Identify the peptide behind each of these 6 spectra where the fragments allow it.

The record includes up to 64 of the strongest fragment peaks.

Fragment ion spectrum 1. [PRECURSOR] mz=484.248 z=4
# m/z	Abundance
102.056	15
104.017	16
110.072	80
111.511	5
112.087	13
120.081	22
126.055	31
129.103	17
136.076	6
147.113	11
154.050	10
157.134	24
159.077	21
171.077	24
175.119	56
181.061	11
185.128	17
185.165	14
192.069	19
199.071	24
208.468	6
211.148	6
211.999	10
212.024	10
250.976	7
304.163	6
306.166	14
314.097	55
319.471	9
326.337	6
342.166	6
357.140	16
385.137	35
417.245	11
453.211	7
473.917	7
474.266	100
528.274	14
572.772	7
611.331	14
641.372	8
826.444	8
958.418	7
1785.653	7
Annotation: none made
Top hit: unassigned
Observed mass: 1932.963 Da

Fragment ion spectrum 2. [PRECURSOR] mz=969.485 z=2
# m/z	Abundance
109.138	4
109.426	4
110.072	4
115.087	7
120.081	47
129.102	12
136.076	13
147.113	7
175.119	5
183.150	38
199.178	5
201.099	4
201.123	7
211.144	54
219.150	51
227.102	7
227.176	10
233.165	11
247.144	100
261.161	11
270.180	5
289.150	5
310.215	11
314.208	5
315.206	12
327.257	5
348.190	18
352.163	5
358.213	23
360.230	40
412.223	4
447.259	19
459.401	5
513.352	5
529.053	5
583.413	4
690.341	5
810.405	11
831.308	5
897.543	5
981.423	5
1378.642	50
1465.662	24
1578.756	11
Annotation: none made
Top hit: no reliable match
Observed mass: 1936.955 Da

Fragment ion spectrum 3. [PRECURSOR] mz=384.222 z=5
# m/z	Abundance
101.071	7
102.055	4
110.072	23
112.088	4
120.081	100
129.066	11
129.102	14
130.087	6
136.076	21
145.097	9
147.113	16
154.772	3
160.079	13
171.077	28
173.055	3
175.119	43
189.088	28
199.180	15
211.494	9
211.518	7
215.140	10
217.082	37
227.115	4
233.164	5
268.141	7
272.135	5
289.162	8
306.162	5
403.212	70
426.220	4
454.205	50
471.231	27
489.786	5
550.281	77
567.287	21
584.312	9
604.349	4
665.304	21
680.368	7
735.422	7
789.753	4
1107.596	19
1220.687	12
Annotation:
  175.119 y1 +R
  289.162 y2 +N
  426.220 y3 +H
  735.422 y6 +PVL
  489.786 y8^2 +SR
  1107.596 y9 +E
  1220.687 y10 +I
  471.231 b4
  584.312 b5 +L
  272.135 y2-NH3
  268.141 b2-NH3
  454.205 b4-NH3
  227.115 b4-H2O^2
  567.287 b5-NH3
  680.368 b6-NH3
  101.071 a1
  102.055 immonium E
  110.072 immonium H
  112.088 immonium R-NH3
Top hit: QRADLLIESRPVLHNR (firm)
Formula: C82H141N29O24
Calculated mass: 1916.0704 Da
Observed mass: 1916.074 Da

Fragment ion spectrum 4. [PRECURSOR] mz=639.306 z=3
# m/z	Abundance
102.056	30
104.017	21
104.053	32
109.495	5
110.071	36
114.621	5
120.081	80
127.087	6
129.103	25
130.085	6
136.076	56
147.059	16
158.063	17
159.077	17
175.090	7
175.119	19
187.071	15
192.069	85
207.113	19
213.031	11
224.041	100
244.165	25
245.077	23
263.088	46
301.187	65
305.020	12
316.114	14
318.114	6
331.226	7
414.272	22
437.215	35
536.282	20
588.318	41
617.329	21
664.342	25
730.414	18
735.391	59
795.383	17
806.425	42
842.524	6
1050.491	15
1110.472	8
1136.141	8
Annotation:
  244.165 y2 +PK
  301.187 y3 +G
  414.272 y4 +I
  588.318 y5 +C[+71.0371]
  735.391 y6 +F
  806.425 y7 +A
  1050.491 y9 +DE
  187.071 b2 +DA
  437.215 b4 +LH
  536.282 b5 +V
  664.342 b6 +Q
  795.383 b7 +M
  129.103 y1-H2O
  130.085 y1-NH3
  159.077 a2
  245.077 int(DE)
  316.114 int(ADE)
  318.114 int(MAD)
  102.056 immonium E
  104.053 immonium M
  110.071 immonium H
  120.081 immonium F
Top hit: DALHVQMADEAFC[+71.0371]IGPK (good)
Observed mass: 1914.896 Da

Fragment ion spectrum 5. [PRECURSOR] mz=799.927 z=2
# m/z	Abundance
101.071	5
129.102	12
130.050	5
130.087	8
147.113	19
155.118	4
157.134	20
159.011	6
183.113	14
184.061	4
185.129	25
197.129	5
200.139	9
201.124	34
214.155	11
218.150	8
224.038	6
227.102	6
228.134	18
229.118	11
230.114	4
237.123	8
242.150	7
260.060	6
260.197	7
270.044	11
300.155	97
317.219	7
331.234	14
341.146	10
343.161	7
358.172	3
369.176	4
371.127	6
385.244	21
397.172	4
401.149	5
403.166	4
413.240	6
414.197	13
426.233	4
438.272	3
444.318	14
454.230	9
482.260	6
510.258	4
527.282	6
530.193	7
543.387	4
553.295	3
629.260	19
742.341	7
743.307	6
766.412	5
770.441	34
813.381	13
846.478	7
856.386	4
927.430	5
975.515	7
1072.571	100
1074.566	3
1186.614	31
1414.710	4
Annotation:
  147.113 y1 +K
  260.197 y2 +L
  331.234 y3 +A
  444.318 y4 +I
  543.387 y5 +V
  846.478 y7 +C[+71.0371]E
  975.515 y8 +E
  1072.571 y9 +P
  1186.614 y10 +N
  185.129 b2 +IA
  300.155 b3 +D
  413.240 b4 +I
  527.282 b5 +N
  927.430 b8 +PEC[+71.0371]
  129.102 y1-H2O
  130.087 y1-NH3
  510.258 b5-NH3
  157.134 a2
  385.244 a4
  200.139 int(IN-CO)
  201.124 int(DI-CO)
  227.102 int(PE)
  228.134 int(IN)
  229.118 int(DI)
  341.146 int(NPE)
  343.161 int(DIN)
  401.149 int(PEC[+71.0371])
  403.166 int(C[+71.0371]EV)
  414.197 int(ADIN)
  454.230 int(INPE)
  530.193 int(PEC[+71.0371]E)
  629.260 int(PEC[+71.0371]EV)
  742.341 int(PEC[+71.0371]EVI)
Top hit: IADINPEC[+71.0371]EVIALK (good)
Observed mass: 1597.839 Da

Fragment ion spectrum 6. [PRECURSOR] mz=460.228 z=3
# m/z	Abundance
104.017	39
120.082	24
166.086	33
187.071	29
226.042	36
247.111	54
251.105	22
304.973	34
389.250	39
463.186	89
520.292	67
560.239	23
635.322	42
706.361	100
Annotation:
  389.250 y3 +LTR
  520.292 y4 +M
  635.322 y5 +D
  706.361 y6 +A
  247.111 b2 +VM[+15.9949]
  463.186 b4 +TD
  560.239 b5 +P
  187.071 int(AD)
Top hit: VM[+15.9949]TDPIADMLTR (firm)
Formula: C57H99N15O20S2
Calculated mass: 1377.6632 Da
Observed mass: 1377.662 Da

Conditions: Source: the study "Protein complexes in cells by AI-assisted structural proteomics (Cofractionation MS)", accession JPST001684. Species: Bacillus subtilis subsp. subtilis str. 168. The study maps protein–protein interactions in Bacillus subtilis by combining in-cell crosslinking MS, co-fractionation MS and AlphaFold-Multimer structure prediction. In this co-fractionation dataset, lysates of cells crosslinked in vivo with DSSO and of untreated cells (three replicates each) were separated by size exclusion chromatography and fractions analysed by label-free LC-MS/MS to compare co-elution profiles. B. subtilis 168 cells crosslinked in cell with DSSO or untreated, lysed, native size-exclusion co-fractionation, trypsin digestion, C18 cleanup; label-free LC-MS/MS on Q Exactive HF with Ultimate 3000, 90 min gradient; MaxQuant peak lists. The protease here was trypsin.